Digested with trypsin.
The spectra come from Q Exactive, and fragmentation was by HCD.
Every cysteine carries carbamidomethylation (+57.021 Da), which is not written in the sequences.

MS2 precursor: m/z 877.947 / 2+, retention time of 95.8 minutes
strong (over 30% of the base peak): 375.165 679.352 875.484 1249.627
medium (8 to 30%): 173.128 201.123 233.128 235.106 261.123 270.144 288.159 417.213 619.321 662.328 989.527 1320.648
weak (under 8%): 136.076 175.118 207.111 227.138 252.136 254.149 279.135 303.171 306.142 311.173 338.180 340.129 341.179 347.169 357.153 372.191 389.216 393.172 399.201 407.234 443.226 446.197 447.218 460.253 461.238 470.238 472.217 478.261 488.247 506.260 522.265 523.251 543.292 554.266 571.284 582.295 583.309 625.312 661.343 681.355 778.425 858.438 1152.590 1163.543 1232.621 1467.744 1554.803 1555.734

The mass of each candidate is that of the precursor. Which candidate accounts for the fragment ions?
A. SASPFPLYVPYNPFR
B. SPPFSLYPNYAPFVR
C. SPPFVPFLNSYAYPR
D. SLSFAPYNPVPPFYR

SLSFAPYNPVPPFYR (D). Matching the b and y ions to the spectrum gives 1 for A, 1 for B, 3 for C and 16 for D.

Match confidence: secure
Matched peaks: 136.08 immonium Y | 173.13 a2 | 175.12 y1 | 201.12 b2 | 207.11 internal SF-28 | 233.13 internal PY-28 | 235.11 internal SF | 261.12 internal PY | 270.14 b3-18 | 288.16 b3 | 306.14 internal SFA | 311.17 internal NPV | 338.18 y2 | 375.17 internal PYN | 417.21 b4-18 | 472.22 internal PYNP | 488.25 b5-18 | 506.26 b5 | 571.28 internal PYNPV | 582.30 y4 | 625.31 y10^2 | 662.33 y5-17 | 679.35 y5 | 778.43 y6 | 858.44 y7-17 | 875.48 y7 | 989.53 y8 | 1152.59 y9 | 1232.62 y10-17 | 1249.63 y10 | 1320.65 y11 | 1467.74 y12 | 1554.80 y13